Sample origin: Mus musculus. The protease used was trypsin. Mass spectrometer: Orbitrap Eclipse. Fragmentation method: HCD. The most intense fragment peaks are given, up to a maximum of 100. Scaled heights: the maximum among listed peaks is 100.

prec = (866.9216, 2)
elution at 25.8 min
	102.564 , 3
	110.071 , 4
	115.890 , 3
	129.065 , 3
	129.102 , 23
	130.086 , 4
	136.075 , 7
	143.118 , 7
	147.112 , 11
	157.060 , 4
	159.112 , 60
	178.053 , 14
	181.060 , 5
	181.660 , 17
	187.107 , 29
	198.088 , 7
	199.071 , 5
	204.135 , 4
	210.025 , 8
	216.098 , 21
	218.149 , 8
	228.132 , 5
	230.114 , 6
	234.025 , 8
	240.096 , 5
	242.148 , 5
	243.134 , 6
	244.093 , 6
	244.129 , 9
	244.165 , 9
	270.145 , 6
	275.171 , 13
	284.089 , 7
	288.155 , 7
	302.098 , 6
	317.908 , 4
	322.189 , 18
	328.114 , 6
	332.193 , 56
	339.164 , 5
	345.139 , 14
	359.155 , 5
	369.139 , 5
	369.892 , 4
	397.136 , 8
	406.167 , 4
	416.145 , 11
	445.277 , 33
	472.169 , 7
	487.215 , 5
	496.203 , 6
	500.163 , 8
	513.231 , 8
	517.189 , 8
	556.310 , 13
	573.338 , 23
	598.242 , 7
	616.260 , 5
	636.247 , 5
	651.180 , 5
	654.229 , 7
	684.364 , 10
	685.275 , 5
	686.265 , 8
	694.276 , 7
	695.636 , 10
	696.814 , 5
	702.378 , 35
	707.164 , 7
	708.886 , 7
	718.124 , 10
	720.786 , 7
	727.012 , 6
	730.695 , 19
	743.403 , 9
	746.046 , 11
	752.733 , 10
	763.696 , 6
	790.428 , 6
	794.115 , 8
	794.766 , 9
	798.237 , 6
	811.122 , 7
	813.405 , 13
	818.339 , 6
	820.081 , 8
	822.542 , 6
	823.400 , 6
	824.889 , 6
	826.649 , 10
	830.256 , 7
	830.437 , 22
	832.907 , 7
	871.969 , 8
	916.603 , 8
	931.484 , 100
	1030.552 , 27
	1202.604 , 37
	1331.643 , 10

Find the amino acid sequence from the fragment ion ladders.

For precursor m/z 866.9216 and charge 2+: neutral mass 1731.829 Da.

We read the y series from the C-terminus, starting from water plus a proton (19.018):
y1 147.112: +128.094 = K
y2 218.149: +71.037 = A
y3 275.171: +57.022 = G
y4 332.193: +57.022 = G
y5 445.277: +113.084 = L/I
y6 573.338: +128.061 = Q
y7 702.378: +129.040 = E
y8 830.437: +128.059 = Q
y9 931.484: +101.047 = T
y10 1030.552: +99.068 = V
y11 1202.604: +172.052 = D(+57.02)
y12 1331.643: +129.039 = E
The last y ion falls 401.19 short of MH+, which corresponds to residues left unassigned

b ions read from the N-terminal end; the starting point is a proton (1.007):
b2 187.107: +186.100 = tentatively S + V, order unknown
b3 288.155: +101.048 = T

b 288.155 plus y 1331.643 differs from the neutral mass plus two protons by 114.05 = N

Together the steps give <gap 186.100>TNED(cam)VTQEQLGGAK, with each open stretch written as its mass. Leu and Ile weigh the same, so both are written L.

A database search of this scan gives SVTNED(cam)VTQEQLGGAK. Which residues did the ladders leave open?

186.100 Da is SV, whose residues add up to 186.100.
Peptide mass: 1731.828 Da (calculated).

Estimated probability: 90%
Interpreted peaks: [(147.112, "y1"), (218.149, "y2"), (275.171, "y3"), (332.193, "y4"), (445.277, "y5"), (573.338, "y6"), (702.378, "y7"), (830.437, "y8"), (931.484, "y9"), (1030.552, "y10"), (1202.604, "y11"), (1331.643, "y12"), (823.400, "y15++"), (187.107, "b2"), (288.155, "b3"), (129.102, "y1-H2O"), (130.086, "y1-NH3"), (556.310, "y6-NH3"), (684.364, "y7-H2O"), (813.405, "y8-NH3"), (270.145, "b3-H2O"), (513.231, "b5-H2O"), (685.275, "b6-H2O"), (686.265, "b6-NH3"), (159.112, "a2"), (129.065, "internal GA"), (198.088, "internal TN-H2O"), (216.098, "internal TN"), (228.132, "internal LGG"), (230.114, "internal TQ"), (242.148, "internal QL"), (244.093, "internal NE"), (284.089, "internal ED(cam)-H2O"), (302.098, "internal ED(cam)"), (345.139, "internal TNE"), (359.155, "internal TQE"), (487.215, "internal TQEQ"), (517.189, "internal TNED(cam)")]